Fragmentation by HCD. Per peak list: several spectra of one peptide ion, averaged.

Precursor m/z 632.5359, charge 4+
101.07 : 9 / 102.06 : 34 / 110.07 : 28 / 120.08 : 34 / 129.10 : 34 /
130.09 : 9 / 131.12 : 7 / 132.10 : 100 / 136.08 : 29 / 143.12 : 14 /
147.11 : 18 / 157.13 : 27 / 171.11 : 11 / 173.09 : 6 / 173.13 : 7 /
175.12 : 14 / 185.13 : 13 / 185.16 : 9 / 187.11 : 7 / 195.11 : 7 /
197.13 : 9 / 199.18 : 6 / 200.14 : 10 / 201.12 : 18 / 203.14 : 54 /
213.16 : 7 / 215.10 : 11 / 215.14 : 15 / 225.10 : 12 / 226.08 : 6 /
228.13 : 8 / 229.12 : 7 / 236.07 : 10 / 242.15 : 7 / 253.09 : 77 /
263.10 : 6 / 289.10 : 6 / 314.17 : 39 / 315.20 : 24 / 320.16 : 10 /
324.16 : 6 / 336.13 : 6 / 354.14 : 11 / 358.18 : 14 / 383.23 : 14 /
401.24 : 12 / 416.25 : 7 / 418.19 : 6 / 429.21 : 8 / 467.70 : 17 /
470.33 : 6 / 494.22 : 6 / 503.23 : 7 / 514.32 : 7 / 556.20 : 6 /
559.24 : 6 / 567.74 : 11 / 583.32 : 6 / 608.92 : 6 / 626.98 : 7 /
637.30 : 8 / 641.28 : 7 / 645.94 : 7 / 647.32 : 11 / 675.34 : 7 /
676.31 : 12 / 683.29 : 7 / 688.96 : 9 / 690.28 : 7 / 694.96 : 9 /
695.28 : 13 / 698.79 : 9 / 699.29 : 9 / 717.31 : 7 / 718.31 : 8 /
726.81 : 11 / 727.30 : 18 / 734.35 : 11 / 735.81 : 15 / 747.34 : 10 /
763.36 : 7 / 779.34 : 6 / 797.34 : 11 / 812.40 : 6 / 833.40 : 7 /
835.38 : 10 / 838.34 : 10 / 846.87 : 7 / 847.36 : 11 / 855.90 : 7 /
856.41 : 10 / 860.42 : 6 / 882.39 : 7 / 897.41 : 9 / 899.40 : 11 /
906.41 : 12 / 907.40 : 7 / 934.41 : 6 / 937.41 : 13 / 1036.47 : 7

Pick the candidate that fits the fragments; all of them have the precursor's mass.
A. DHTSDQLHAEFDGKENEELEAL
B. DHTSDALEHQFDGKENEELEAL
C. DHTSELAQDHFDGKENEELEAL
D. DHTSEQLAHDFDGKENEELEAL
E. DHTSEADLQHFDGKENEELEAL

Answer: A (DHTSDQLHAEFDGKENEELEAL). Matching b and y ions: 15 for A, 12 for B, 13 for C, 12 for D and 11 for E.

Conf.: 0.99
Marked peaks: 132.10 y1, 203.14 y2, 253.09 b2, 354.14 b3, 556.20 b5, 797.34 b7, 934.41 b8, 467.70 b8^2+, 503.23 b9^2+, 567.74 b10^2+, 641.28 b11^2+, 698.79 b12^2+, 727.30 b13^2+, 608.92 b16^3+, 694.96 b18^3+, 185.13 y2-H2O, 314.17 y3-H2O, 336.13 b3-H2O, 779.34 b7-H2O, 494.22 b9-H2O^2+, 690.28 b12-NH3^2+, 846.87 b15-H2O^2+, 847.36 b15-NH3^2+, 225.10 a2, 906.41 a8, 242.15 internal QL, 263.10 internal FD, 429.21 internal GKEN, 101.07 imm Q, 102.06 imm E, 110.07 imm H, 120.08 imm F, 695.28 b18^3+ iso1, 699.29 b12^2+ iso1, 907.40 a8 iso1